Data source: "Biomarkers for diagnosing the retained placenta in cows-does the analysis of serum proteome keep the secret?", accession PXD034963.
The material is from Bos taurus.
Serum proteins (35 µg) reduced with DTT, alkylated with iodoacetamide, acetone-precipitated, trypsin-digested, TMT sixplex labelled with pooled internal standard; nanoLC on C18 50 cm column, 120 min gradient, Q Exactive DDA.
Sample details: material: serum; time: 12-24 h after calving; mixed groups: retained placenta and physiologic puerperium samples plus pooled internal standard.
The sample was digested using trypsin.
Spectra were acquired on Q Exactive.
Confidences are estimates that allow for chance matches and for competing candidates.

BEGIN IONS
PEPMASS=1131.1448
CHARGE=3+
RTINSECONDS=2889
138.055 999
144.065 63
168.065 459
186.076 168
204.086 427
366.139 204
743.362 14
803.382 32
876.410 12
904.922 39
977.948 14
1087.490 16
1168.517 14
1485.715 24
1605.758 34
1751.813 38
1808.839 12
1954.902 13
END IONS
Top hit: unidentified